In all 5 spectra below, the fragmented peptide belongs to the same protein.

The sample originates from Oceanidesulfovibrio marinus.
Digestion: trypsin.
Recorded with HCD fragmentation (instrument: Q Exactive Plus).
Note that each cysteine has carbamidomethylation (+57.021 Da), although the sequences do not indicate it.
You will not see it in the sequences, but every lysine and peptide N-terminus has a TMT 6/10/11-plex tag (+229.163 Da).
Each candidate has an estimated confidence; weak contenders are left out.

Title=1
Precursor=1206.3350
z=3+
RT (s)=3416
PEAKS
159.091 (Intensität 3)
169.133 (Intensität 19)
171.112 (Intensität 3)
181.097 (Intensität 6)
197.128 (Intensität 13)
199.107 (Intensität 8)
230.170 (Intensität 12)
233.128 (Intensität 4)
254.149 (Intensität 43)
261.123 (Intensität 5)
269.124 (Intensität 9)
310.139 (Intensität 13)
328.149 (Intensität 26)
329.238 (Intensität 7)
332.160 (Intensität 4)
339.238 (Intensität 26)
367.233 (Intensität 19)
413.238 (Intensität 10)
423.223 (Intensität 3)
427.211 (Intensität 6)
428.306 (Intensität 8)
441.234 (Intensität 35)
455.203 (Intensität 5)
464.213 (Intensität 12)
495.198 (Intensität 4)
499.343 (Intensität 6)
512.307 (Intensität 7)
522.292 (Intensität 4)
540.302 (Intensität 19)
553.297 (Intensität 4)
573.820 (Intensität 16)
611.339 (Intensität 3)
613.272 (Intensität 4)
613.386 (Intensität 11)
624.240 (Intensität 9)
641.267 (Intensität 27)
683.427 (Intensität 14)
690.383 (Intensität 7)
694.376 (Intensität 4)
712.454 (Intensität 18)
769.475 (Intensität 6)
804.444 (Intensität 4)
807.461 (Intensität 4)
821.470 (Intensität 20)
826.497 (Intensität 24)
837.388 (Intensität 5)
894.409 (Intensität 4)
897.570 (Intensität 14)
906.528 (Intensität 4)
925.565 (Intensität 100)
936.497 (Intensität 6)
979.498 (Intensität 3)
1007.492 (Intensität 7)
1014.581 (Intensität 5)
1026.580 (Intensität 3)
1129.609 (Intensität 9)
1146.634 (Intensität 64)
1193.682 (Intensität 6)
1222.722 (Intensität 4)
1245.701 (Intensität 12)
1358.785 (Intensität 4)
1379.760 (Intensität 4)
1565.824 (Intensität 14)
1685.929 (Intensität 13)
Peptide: VVANVGGVPGNWGEPVGLPTEIVPLDKPYAN
How sure: near certain, 99%
Other contenders: nothing close
Ions assigned: imm. W = 159.091, internal VP-CO = 169.133, internal VA = 171.112, internal PT-H2O = 181.097, internal VP = 197.128, internal PT = 199.107, intact tag = 230.170, internal PY-CO = 233.128, internal GVP = 254.149, internal PY = 261.123, internal PGN = 269.124, internal PTE-H2O = 310.139, internal PTE = 328.149, b1 = 329.238, internal PYA = 332.160, internal PVGL = 367.233, b2 = 428.306, internal LPTE = 441.234, internal PGNW = 455.203, y4 = 464.213, b3 = 499.343, internal PTEIV = 540.302, y8^2+ = 573.820, b4 = 613.386, internal PGNWGE = 641.267, internal PLDK = 683.427, b5 = 712.454, b6 = 769.475, y5-NH3 = 804.444, y5 = 821.470, b7 = 826.497, a8 = 897.570, b8 = 925.565, y6 = 936.497, y17^2+ = 1026.580, y8-NH3 = 1129.609, y8 = 1146.634, b11 = 1193.682, y9 = 1245.701, y10 = 1358.785, b12 = 1379.760, b14 = 1565.824, y13 = 1685.929

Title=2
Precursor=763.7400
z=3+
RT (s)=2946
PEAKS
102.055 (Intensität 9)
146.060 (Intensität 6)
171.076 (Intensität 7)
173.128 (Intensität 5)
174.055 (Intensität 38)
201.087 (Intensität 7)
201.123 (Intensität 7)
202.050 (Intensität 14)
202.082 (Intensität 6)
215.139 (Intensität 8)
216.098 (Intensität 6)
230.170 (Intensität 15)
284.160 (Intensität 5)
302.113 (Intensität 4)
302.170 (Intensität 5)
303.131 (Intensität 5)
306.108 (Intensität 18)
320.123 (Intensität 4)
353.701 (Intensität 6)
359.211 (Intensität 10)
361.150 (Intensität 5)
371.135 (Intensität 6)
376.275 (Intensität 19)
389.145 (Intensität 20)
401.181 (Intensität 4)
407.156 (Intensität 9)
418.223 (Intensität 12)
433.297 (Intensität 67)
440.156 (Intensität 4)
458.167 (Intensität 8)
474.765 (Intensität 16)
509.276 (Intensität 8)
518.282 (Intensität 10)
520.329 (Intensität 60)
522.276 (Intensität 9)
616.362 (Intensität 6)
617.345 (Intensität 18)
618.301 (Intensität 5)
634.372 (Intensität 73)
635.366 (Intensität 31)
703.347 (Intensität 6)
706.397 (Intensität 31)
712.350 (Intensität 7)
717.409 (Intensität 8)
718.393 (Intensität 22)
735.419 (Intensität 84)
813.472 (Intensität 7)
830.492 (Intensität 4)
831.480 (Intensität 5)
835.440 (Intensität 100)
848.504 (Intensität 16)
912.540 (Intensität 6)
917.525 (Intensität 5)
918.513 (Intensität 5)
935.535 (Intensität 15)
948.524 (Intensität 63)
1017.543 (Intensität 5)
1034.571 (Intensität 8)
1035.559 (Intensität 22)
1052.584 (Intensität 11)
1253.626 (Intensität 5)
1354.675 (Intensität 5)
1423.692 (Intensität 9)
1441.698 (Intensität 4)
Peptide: EYLAEISW[Dioxidation]TSLTNSGK
How sure: very likely, 90%
Other contenders: nothing close
Ions assigned: imm. E = 102.055, internal IS-CO = 173.128, internal AE = 201.087, internal IS = 201.123, internal NS = 202.082, internal LT = 215.139, internal TN = 216.098, intact tag = 230.170, internal TSL-H2O = 284.160, internal W[Dioxidation]T-H2O = 302.113, internal TSL = 302.170, internal TNS = 303.131, internal SW[Dioxidation] = 306.108, internal W[Dioxidation]T = 320.123, b1 = 359.211, y1 = 376.275, internal SW[Dioxidation]T-H2O = 389.145, internal SW[Dioxidation]T = 407.156, y2 = 433.297, y3 = 520.329, b2 = 522.276, y4-H2O = 616.362, b3-H2O = 617.345, y4 = 634.372, b3 = 635.366, b4 = 706.397, y5-H2O = 717.409, y5-NH3 = 718.393, y5 = 735.419, y6-H2O = 830.492, y6-NH3 = 831.480, b5 = 835.440, y6 = 848.504, y7-H2O = 917.525, y7-NH3 = 918.513, y7 = 935.535, b6 = 948.524, b7-H2O = 1017.543, b7 = 1035.559, b8 = 1253.626, b9 = 1354.675, b10-H2O = 1423.692, b10 = 1441.698

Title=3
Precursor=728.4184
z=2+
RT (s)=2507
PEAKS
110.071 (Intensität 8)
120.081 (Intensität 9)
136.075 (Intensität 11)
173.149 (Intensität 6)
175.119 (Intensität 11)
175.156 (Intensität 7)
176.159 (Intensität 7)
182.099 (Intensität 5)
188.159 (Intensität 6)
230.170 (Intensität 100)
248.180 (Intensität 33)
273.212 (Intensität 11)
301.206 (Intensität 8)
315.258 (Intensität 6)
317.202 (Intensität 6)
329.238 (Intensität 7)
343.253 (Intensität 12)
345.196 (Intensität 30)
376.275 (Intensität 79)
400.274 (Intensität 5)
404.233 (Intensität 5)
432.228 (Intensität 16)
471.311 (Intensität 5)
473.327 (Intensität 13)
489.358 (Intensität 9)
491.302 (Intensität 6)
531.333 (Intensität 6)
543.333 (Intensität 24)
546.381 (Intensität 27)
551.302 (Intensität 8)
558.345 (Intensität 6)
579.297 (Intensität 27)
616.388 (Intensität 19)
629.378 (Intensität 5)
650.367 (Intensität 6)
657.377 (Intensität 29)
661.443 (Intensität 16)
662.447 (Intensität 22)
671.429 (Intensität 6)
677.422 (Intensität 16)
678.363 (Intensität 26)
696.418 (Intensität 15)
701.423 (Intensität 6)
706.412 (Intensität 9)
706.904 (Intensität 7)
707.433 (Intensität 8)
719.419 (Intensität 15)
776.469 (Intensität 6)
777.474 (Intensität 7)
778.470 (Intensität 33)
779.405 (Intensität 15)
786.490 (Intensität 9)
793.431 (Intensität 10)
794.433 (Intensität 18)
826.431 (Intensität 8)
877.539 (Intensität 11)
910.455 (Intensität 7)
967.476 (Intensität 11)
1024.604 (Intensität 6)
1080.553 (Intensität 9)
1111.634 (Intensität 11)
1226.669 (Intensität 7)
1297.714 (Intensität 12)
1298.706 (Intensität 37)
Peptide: DSFVTMGIK
How sure: near certain, 99%
Other contenders: nothing close
Ions assigned: imm. F = 120.081, intact tag = 230.170, a1 = 317.202, b1 = 345.196, y1 = 376.275, a2 = 404.233, b2 = 432.228, y2 = 489.358, y3 = 546.381, a3 = 551.302, b3 = 579.297, a4 = 650.367, y4 = 677.422, b4 = 678.363, precursor-H2O^2+ = 719.419, y5 = 778.470, b5 = 779.405, y6 = 877.539, b6 = 910.455, b7 = 967.476, y7 = 1024.604, b8 = 1080.553, y8 = 1111.634

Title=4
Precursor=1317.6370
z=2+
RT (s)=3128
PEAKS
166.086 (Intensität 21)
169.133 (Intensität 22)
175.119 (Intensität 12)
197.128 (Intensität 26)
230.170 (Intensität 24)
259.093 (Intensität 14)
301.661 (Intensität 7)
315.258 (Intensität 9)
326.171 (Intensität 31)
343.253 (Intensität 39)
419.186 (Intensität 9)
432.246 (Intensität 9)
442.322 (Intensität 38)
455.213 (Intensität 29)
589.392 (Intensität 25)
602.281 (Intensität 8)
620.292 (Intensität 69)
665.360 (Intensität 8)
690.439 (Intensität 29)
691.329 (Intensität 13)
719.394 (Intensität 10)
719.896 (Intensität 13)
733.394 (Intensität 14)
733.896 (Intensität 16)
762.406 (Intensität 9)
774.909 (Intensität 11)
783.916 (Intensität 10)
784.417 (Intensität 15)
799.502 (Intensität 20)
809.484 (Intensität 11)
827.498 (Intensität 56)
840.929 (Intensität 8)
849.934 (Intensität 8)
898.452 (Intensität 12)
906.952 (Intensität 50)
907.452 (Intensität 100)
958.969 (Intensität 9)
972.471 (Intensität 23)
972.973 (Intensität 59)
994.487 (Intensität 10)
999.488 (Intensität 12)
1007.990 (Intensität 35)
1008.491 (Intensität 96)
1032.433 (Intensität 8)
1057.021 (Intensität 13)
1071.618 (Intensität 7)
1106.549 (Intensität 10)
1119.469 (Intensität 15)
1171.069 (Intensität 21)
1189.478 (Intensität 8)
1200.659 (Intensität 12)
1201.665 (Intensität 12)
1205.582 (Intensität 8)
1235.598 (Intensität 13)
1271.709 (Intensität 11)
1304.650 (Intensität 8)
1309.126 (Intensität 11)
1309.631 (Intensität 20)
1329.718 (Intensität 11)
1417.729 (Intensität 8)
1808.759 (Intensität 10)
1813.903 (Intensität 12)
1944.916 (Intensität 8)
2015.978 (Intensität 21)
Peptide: LVFTHPFEAGHTMDMAPVEEF
How sure: near certain, 99%
Other contenders: nothing close
Ions assigned: y1 = 166.086, intact tag = 230.170, a1 = 315.258, internal PVE = 326.171, b1 = 343.253, b2 = 442.322, internal PVEE = 455.213, b3 = 589.392, y5-H2O = 602.281, y5 = 620.292, b4 = 690.439, y6 = 691.329, b11^2+ = 733.394, b11^2+ 13C = 733.896, b12-H2O^2+ = 774.909, b12^2+ = 783.916, b12^2+ 13C = 784.417, a5 = 799.502, b5-H2O = 809.484, b5 = 827.498, b14^2+ = 906.952, b14^2+ 13C = 907.452, b15^2+ = 972.471, b16^2+ = 1007.990, b7 = 1071.618, b8 = 1200.659, b8 13C = 1201.665, b9 = 1271.709, precursor-NH3^2+ = 1309.126, precursor-NH3^2+ 13C = 1309.631

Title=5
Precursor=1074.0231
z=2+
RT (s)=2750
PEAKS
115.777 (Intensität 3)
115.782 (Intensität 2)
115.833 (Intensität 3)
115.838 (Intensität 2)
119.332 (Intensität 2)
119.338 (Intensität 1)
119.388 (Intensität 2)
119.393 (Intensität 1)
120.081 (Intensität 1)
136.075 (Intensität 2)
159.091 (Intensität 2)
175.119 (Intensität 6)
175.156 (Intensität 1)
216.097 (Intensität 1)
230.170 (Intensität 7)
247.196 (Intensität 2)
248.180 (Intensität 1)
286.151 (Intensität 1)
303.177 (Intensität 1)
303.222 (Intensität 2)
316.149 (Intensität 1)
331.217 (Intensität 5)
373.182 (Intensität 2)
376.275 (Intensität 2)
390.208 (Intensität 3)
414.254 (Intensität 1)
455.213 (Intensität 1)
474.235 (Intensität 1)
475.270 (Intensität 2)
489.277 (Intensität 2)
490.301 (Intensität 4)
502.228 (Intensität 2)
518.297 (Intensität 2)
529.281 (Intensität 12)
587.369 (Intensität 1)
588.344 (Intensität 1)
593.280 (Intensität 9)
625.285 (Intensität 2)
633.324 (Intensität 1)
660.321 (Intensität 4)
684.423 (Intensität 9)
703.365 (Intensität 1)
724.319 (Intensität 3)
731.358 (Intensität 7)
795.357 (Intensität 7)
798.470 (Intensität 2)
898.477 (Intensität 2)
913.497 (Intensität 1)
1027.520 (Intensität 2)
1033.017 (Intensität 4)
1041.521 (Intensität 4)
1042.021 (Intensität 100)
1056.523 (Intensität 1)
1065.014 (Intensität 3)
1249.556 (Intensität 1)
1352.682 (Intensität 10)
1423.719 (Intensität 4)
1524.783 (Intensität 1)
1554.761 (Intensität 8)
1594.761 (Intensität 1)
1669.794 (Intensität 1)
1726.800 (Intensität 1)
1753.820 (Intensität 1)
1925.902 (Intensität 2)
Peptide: TM[Oxidation]DMAPVEEFYVVSQR
How sure: near certain, 99%
Other contenders: nothing close
Ions assigned: imm. F = 120.081, imm. Y = 136.075, y1 = 175.119, intact tag = 230.170, y2-NH3 = 286.151, y2 = 303.177, a1 = 303.222, b1 = 331.217, y3-NH3 = 373.182, y3 = 390.208, b2-CH4SO = 414.254, internal PVEE = 455.213, y4 = 489.277, b3-CH4SO = 529.281, y5 = 588.344, b3 = 593.280, b4-CH4SO = 660.321, y12-H2O^2+ = 703.365, b4 = 724.319, b5-CH4SO = 731.358, b5 = 795.357, y7 = 898.477, y8 = 1027.520, precursor-CH4SO^2+ = 1042.021, b8-CH4SO = 1056.523, precursor-H2O^2+ = 1065.014, b9 = 1249.556, y11 = 1352.682, y12 = 1423.719, y13 = 1554.761, b12-CH4SO = 1594.761, y14 = 1669.794

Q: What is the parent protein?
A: DUF4198 domain-containing protein (DQK91_18590, A0A6P1ZCS2).

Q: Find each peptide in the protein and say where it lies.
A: LVFTHPFEAGHTMDMAPVEEF (42-62), TMDMAPVEEFYVVSQR (53-68), EYLAEISWTSLTNSGK (81-96), VVANVGGVPGNWGEPVGLPTEIVPLDKPYAN (137-167), DSFVTMGIK (216-224).

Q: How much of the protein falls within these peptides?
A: They cover 83 of 273 residues (30%).